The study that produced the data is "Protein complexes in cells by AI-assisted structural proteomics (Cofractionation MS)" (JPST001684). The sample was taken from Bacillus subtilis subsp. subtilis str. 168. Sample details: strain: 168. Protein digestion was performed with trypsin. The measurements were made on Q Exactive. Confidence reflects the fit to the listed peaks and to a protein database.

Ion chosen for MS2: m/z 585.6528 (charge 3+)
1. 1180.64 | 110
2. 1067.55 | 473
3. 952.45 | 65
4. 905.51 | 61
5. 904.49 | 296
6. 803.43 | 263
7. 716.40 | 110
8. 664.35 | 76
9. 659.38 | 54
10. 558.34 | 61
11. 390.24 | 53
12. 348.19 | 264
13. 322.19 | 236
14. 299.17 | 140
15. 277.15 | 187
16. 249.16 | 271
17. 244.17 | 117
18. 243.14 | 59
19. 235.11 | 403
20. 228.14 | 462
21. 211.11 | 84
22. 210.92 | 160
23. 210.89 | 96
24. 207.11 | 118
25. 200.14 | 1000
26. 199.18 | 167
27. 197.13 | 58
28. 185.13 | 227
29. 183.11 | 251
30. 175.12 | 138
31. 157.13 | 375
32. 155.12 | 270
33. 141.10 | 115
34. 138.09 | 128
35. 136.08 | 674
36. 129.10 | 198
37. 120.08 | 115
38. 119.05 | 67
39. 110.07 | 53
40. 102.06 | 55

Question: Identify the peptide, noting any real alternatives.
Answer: NLAYIIYTSGTTGRPK
Certainty: 99%
Close rivals: nothing close

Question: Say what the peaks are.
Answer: 129.10 = y1-H2O, 136.08 = imm. Y, 157.13 = LA-CO internal, 185.13 = LA internal, 200.14 = a2, 207.11 = AY-CO internal, 211.11 = b2-NH3, 228.14 = b2, 235.11 = AY internal, 244.17 = y2, 249.16 = YI-CO internal, 277.15 = YI internal, 299.17 = b3, 348.19 = LAY internal, 390.24 = YII internal, 558.34 = y5, 659.38 = y6, 716.40 = y7, 803.43 = y8, 904.49 = y9, 1067.55 = y10, 1180.64 = y11

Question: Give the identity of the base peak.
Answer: m/z 200.14, ion a2, the first 2 residues (NL), charge 1+, minus CO.

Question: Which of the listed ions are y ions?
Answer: y2, y5, y6, y7, y8, y9, y10 and y11.

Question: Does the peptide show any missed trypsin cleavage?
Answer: The peptide contains none.